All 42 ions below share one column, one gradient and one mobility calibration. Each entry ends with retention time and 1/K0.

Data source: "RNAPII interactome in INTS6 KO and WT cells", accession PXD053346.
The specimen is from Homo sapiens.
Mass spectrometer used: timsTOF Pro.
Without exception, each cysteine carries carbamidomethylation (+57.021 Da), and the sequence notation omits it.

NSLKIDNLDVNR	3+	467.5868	19.0	0.767
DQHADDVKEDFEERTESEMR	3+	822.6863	18.8	0.985
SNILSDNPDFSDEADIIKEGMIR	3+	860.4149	35.7	0.927
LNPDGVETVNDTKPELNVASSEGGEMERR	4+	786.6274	21.2	0.986
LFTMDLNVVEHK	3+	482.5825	29.7	0.774
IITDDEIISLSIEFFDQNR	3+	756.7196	42.9	1.002
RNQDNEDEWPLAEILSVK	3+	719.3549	41.5	0.856
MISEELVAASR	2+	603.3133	22.4	0.888
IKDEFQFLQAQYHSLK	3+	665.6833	27.8	0.901
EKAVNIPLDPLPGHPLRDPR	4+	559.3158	24.0	0.860
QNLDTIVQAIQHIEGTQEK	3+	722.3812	39.6	0.921
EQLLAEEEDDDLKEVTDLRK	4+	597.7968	27.3	0.850
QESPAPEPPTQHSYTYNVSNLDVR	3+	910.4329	22.9	0.994
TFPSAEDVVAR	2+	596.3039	21.7	0.893
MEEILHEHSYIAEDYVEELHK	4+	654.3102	26.8	0.894
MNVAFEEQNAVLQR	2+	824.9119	25.4	1.043
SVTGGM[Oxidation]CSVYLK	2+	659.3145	16.5	0.920
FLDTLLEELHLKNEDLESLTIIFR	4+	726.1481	42.8	0.965
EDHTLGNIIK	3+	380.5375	17.9	0.742
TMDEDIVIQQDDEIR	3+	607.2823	25.2	0.833
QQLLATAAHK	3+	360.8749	10.9	0.704
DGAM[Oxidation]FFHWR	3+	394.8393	27.3	0.712
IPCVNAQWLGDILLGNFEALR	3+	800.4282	42.9	1.024
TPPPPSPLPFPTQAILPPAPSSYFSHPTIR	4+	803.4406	41.7	1.047
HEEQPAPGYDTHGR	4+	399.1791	6.8	0.719
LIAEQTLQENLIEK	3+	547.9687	28.5	0.816
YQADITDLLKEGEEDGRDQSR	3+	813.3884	28.1	0.992
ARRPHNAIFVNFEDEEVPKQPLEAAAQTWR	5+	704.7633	29.2	0.967
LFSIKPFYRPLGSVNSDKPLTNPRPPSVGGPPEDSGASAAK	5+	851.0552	27.3	1.051
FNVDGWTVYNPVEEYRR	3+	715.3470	33.5	0.861
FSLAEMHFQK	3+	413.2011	25.8	0.735
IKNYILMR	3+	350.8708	18.9	0.704
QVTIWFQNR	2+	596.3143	28.3	0.885
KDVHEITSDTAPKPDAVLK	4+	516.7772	15.1	0.892
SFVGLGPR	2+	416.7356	20.7	0.754
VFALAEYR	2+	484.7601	25.0	0.827
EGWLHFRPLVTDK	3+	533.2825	27.5	0.772
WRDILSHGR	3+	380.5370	14.2	0.712
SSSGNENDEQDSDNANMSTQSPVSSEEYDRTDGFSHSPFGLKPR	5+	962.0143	23.6	1.036
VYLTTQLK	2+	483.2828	19.4	0.829
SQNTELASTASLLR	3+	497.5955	26.1	0.809
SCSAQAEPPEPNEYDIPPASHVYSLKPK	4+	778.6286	23.4	0.956